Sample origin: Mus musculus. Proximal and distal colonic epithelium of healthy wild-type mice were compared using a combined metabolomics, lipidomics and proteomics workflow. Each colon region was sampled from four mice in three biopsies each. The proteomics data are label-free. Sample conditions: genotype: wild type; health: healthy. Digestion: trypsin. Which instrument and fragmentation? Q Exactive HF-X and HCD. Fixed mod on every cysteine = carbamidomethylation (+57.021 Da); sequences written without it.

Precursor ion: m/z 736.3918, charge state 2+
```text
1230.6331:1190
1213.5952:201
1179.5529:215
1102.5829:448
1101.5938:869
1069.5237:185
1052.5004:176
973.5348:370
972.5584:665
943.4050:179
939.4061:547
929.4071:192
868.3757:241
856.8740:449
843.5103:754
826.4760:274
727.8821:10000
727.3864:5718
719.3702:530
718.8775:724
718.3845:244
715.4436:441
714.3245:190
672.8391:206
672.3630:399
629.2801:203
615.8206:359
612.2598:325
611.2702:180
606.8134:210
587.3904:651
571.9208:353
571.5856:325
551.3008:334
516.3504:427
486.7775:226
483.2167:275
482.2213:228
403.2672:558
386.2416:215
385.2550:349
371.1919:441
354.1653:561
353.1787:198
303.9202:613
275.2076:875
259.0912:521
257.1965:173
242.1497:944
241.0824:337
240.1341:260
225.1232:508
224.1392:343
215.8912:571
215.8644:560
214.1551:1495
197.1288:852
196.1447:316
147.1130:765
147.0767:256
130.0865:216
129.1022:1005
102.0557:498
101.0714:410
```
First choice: QLEEEQQALQKK
Estimated probability: 0.99
PTMs: none
Theoretical neutral mass: 1470.7678 Da
Precursor mass error: +0.8 ppm
Explained intensity: 82%
Backbone bonds with an ion: 11 of 11
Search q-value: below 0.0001
Protein match: Tropomyosin beta chain (Tpm2, P58774)
Protein positions: 38-49
Taxon: Mus musculus
Measured neutral mass: 1470.769 Da
Stretches of unproven order: none
Peak identities: a(1) at 101.0714, imm E at 102.0557, y(1)-H2O at 129.1022, y(1)-NH3 at 130.0865, y(1) at 147.1130, a(2) at 214.1551, b(2)-H2O at 224.1392, b(2)-NH3 at 225.1232, internal-EE-H2O at 241.0824, b(2) at 242.1497, y(2)-H2O at 257.1965, internal-EE at 259.0912, y(2) at 275.2076, b(3)-H2O at 353.1787, b(3)-NH3 at 354.1653, b(3) at 371.1919, y(3)-H2O at 385.2550, y(3)-NH3 at 386.2416, y(3) at 403.2672, b(4)-H2O at 482.2213, b(4)-NH3 at 483.2167, y(8)++ at 486.7775, y(4) at 516.3504, y(9)++ at 551.3008, y(5) at 587.3904, y(10)-H2O++ at 606.8134, b(5)-H2O at 611.2702, b(5)-NH3 at 612.2598, y(10)++ at 615.8206, b(5) at 629.2801, y(11)++ at 672.3630, y(6) at 715.4436, precursor-H2O++ at 727.3864, precursor-NH3++ at 727.8821, y(7)-NH3 at 826.4760, y(7) at 843.5103, b(7)-NH3 at 868.3757, b(8)-NH3 at 939.4061, y(8) at 972.5584, b(9)-NH3 at 1052.5004, b(9) at 1069.5237, y(9) at 1101.5938, b(10)-H2O at 1179.5529, y(10)-NH3 at 1213.5952, y(10) at 1230.6331